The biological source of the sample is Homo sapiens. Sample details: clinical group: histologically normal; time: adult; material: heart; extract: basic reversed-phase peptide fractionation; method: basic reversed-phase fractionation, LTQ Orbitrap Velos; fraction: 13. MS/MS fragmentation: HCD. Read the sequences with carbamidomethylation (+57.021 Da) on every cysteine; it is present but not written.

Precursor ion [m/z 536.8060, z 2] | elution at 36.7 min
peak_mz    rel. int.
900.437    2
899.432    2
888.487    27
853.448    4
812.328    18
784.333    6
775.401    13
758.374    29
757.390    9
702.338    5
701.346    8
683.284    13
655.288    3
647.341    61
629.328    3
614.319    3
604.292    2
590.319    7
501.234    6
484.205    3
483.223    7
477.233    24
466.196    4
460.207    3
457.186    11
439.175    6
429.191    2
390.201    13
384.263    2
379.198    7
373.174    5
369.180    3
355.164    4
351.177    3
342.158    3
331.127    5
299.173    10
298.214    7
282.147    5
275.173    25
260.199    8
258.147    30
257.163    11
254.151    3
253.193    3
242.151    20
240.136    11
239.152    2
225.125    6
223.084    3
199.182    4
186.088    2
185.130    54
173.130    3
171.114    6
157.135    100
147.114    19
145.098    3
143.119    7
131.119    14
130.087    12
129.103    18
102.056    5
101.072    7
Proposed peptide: AILQGLSDQK, probability 0.99
Molecular formula: C46H81N13O16
Error: +4.7 ppm
Cleavages seen: 8 of 9
From protein: Titin (TTN, Q8WZ42)
Location: 2357-2366
Species: Homo sapiens
Measured neutral mass: 1071.597 Da
Residues whose order the peaks leave open: A1-I2
Marked peaks: y1 = 147.114; y2 = 275.173; y3 = 390.201; y4 = 477.233; y5 = 590.319; y6 = 647.341; y7 = 775.401; y8 = 888.487; b2 = 185.130; b3 = 298.214; y1-18 = 129.103; y1-17 = 130.087; y2-18 = 257.163; y2-17 = 258.147; y3-17 = 373.174; y4-17 = 460.207; y6-18 = 629.328; y7-18 = 757.390; y7-17 = 758.374; y7-18^2 = 379.198; a2 = 157.135; GL-28 internal = 143.119; GL internal = 171.114; QG internal = 186.088; LQ internal = 242.151; LQG internal = 299.173; SDQ internal = 331.127; Imm-Q = 101.072